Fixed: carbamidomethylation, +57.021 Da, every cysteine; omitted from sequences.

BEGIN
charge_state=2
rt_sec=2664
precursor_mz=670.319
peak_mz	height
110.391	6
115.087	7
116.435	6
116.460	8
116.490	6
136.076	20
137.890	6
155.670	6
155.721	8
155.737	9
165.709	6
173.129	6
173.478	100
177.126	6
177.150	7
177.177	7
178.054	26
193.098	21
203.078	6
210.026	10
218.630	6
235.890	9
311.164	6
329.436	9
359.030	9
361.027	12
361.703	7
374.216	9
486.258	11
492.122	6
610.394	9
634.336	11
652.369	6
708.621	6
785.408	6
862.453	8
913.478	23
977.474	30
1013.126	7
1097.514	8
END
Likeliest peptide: AAGYDDLM(ox)IQAR
Confidence: probable
Formula: C56H90N16O20S
Bonds covered: 4 of 11
Protein match: Cytochrome c nitrite reductase subunit NrfA (nrfA, Q72EF3)
Organism: Nitratidesulfovibrio vulgaris
Neutral mass: 1338.623 Da
Order not shown by the fragments: A1-Y4, D6-L7, M8-I9, Q10-R12
Explained peaks: a2 115.09, imm(Y) 136.08, y3 374.22, y5 634.34, y7 862.45, y8-CH4SO 913.48, y8 977.47

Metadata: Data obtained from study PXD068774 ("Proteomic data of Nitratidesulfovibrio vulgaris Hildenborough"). Species sampled: Nitratidesulfovibrio vulgaris str. Hildenborough. The sample: strain: Hildenborough DSM 644; material: whole cell pellet; treatment: no sulfamethoxazole; dose: 0 µM; medium: hydrogen, acetate, sulfate; time: day 31, late stationary phase; extract: tryptic digest of crude extract. Digestion enzyme: trypsin. Acquisition: HCD on Orbitrap Fusion.